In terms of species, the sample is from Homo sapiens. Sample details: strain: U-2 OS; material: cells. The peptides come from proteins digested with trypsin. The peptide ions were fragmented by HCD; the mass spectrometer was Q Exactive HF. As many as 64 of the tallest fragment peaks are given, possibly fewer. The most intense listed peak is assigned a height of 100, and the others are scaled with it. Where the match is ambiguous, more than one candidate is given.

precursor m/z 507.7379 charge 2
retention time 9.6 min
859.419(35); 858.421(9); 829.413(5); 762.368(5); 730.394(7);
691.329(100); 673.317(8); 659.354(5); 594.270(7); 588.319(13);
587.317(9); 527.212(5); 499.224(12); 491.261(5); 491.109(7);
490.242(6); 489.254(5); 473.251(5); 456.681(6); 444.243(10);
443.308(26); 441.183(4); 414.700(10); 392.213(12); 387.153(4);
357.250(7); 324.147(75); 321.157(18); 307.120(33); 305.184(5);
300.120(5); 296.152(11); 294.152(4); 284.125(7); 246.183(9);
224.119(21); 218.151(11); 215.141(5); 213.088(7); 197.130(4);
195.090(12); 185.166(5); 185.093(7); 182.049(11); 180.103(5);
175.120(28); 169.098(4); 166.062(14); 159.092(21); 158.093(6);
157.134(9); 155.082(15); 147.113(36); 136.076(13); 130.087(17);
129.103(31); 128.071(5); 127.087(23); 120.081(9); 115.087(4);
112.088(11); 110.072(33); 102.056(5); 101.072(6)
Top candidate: WHPSDSSAK
Match confidence: 0.99
Other possibilities: none in contention
Molecular formula: C44H63N13O15
Calculated monoisotopic mass: 1013.4567 Da
Share of listed intensity explained: 46%
Cleavages seen: 7 of 8
Protein: Tuftelin-interacting protein 11 (TFIP11, Q9UBB9)
Species: Homo sapiens
Observed mass: 1013.461 Da
Order not shown by the fragments: S4-D5
What each peak is:
110.07,imm(H)
129.10,y1-H2O
130.09,y1-NH3
147.11,y1
159.09,imm(W)
185.09,int. PS
218.15,y2
296.15,a2
300.12,int. PSD
305.18,y3
324.15,b2
387.15,int. PSDS
392.21,y4
414.70,y8 2+
499.22,parent-NH3 2+
594.27,y6
673.32,y7-H2O
691.33,y7